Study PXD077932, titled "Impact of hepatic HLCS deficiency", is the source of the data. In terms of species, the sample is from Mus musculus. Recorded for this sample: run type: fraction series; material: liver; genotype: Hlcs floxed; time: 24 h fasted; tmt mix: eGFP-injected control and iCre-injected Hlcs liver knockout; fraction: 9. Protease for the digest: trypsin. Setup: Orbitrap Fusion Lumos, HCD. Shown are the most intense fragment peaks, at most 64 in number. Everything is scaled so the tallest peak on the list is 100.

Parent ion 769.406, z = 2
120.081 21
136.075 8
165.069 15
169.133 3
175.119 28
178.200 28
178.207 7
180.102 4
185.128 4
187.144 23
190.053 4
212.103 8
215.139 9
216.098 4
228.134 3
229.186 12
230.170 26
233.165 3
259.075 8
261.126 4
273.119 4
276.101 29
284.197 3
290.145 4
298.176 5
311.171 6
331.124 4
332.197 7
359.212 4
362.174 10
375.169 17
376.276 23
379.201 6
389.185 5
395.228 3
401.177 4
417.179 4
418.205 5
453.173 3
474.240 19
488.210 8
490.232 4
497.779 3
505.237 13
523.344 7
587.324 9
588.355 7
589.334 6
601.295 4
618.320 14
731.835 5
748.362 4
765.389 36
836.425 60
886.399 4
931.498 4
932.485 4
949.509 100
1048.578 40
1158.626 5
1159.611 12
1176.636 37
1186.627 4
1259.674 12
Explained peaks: immonium F = 120.081, y(1) = 175.119, int LA = 185.128, a(2) = 187.144, b(2) = 215.139, int SQ = 216.098, int QV = 228.134, int LM[Oxidation] = 261.126, y(2)-NH3 = 273.119, int M[Oxidation]Q = 276.101, int VLA = 284.197, y(2) = 290.145, b(3)-CH4SO = 298.176, int SQD = 331.124, int LAF = 332.197, b(3) = 362.174, int M[Oxidation]QV = 375.169, int LM[Oxidation]Q = 389.185, y(3)-NH3 = 401.177, y(3) = 418.205, y(4)-NH3 = 488.210, b(4) = 490.232, y(4) = 505.237, y(5)-NH3 = 601.295, y(5) = 618.320, y(6)-NH3 = 748.362, y(6) = 765.389, y(7) = 836.425, y(8)-H2O = 931.498, y(8)-NH3 = 932.485, y(8) = 949.509, y(9) = 1048.578, y(10)-H2O = 1158.626, y(10)-NH3 = 1159.611, y(10) = 1176.636, y(11)-CH4SO = 1259.674
Matches: {"TLM[Oxidation]QVLAFLSQDR": 0.99}
Theoretical neutral mass: 1536.7970 Da; Intensity explained: 70%; Cleavages seen: 11 of 12; Neutral mass: 1536.797 Da; Stretches of unproven order: T1-L2